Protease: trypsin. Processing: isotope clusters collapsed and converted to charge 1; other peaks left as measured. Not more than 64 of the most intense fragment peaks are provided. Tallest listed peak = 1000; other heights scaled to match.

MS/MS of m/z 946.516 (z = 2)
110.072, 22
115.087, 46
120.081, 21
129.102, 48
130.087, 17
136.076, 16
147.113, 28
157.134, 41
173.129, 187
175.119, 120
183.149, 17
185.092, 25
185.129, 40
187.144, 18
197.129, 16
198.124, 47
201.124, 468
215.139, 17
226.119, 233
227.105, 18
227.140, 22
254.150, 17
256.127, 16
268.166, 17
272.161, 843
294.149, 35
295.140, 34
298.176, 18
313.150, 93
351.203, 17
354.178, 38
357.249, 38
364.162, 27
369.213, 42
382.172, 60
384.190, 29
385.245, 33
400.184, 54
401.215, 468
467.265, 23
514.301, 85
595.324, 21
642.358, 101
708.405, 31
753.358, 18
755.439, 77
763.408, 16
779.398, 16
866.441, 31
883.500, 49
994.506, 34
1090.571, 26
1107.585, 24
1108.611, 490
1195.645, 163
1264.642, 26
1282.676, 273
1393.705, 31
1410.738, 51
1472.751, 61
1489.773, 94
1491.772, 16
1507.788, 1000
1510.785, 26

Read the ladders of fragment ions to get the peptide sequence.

Converting the precursor at m/z 946.516 (2+) to neutral mass gives 1891.017 Da.

y ions: C-terminus first, starting mass water plus a proton (19.018):
y1 175.119: +156.101 = R
y3 401.215: +226.096 = possibly E + P
y4 514.301: +113.086 = L/I
y5 642.358: +128.057 = Q
y6 755.439: +113.081 = L/I
y7 883.500: +128.061 = Q
y9 1108.611: +225.111 = possibly P + Q
y10 1195.645: +87.034 = S
y11 1282.676: +87.031 = S
y12 1410.738: +128.062 = Q
y13 1507.788: +97.050 = P
What remains between the final y ion and the whole peptide (MH+)? 384.24 = unidentified residues

Reading the b ions from the N-terminus, with a proton (1.007) as the start:
b2 201.124: +200.117 = possibly L/I + S, or T + V
b3 272.161: +71.037 = A
b4 385.245: +113.084 = L/I

The steps fix <gap 200.117>ALPQSS<gap 225.111>QLQL<gap 226.096>R, where a mass stands for residues that they leave open. L is written for L/I.

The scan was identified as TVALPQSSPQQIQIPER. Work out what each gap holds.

- TV: calculated 200.116, observed 200.117
- PQ: calculated 225.111, observed 225.111
- PE: calculated 226.095, observed 226.096
Peptide mass: 1891.016 Da (calculated).

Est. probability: 99%
Labelled peaks:
* 1507.788 = y13+
* 272.161 = b3+
* 1108.611 = y9+
* 201.124 = b2+
* 401.215 = y3+
* 1282.676 = y11+
* 226.119 = internal PQ
* 173.129 = a2+
* 1195.645 = y10+
* 175.119 = y1+
* 642.358 = y5+
* 1489.773 = y13-H2O+
* 313.150 = internal PQS
* 514.301 = y4+
* 755.439 = y6+
* 400.184 = internal PQSS
* 1410.738 = y12+
* 883.500 = y7+
* 198.124 = internal PQ-CO
* 157.134 = internal AL-CO
* 185.129 = internal AL
* 357.249 = a4+
* 354.178 = internal PQQ
* 295.140 = internal PQS-H2O
* 385.245 = b4+
* 1393.705 = y12-NH3+
* 708.405 = internal PQQIQI
* 384.190 = y3-NH3+
* 185.092 = internal SP
* 467.265 = internal PQQI
* 595.324 = internal PQQIQ
* 227.105 = internal PE
* 254.150 = b3-H2O+